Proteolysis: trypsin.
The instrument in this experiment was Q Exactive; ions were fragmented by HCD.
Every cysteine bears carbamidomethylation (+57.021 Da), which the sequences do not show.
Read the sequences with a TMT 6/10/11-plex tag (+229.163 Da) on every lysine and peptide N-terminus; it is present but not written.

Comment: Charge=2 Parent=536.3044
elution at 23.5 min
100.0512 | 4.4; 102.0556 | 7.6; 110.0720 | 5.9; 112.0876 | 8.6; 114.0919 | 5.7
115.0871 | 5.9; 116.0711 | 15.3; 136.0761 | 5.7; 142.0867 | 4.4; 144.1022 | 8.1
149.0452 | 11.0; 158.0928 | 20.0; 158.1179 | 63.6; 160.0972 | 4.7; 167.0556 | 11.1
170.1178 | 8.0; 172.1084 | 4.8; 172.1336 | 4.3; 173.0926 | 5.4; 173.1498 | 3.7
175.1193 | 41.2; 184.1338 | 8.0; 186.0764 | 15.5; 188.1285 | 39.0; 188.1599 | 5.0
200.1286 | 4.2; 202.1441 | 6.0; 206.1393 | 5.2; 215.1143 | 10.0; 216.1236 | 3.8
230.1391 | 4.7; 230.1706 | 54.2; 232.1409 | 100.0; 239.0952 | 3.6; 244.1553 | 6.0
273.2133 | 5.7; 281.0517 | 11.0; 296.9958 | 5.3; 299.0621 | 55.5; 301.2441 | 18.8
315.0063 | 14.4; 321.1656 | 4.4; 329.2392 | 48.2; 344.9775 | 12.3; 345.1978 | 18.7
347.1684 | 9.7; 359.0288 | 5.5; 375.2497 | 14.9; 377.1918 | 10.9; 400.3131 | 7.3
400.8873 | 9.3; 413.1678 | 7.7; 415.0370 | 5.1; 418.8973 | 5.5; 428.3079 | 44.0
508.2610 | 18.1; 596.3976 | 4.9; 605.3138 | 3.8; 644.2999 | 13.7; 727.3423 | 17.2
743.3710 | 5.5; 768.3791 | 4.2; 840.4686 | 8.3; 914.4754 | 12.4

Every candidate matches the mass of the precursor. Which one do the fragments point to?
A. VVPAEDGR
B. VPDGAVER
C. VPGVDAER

A, VVPAEDGR.

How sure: firm
Ions assigned: 102.0556 -> imm. E, 112.0876 -> imm. R-NH3, 158.0928 -> y1-NH3, 175.1193 -> y1, 215.1143 -> y2-NH3, 230.1706 -> whole tag, 232.1409 -> y2, 301.2441 -> a1, 329.2392 -> b1, 347.1684 -> y3, 400.3131 -> a2, 413.1678 -> int(PAED), 428.3079 -> b2, 596.3976 -> b4, 644.2999 -> y6, 743.3710 -> y7, 840.4686 -> b6